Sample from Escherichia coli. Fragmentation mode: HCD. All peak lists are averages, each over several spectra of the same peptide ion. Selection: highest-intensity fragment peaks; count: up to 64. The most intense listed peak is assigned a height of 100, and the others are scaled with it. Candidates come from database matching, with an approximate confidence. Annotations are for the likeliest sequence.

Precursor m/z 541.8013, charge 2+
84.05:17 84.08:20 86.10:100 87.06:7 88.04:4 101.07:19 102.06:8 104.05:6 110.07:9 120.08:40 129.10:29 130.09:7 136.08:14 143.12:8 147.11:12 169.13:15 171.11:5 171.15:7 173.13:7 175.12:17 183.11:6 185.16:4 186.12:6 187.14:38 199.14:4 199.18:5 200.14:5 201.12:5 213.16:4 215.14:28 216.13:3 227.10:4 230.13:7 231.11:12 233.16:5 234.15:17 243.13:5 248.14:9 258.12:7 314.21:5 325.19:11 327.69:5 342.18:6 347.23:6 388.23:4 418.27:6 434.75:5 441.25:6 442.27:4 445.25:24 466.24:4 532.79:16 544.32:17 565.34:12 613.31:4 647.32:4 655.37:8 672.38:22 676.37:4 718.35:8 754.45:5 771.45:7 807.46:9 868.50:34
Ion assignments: 175.12 = y1+ +R, 388.23 = y4+ +GGV, 445.25 = y5+ +G, 544.32 = y6+ +V, 672.38 = y7+ +Q, 771.45 = y8+ +V, 868.50 = y9+ +P, 434.75 = y9++, 88.04 = a1+, 532.79 = precursor-H2O++, 325.19 = internal PVQ, 342.18 = internal QVGG, 84.05 = imm(Q-NH3), 101.07 = imm(Q)
Rank 1: N[Deamidated]VPVQVGGGVR
How sure: 99%
PTMs: deamidation on N1; Molecular formula: C46H79N15O15; Share of listed intensity explained: 26%; Bonds covered: 7 of 10; Protein: 1-(5-phosphoribosyl)-5-[(5-phosphoribosylamino)methylideneamino] imidazole-4-carboxamide isomerase (hisA, P10371); Protein positions: 73-83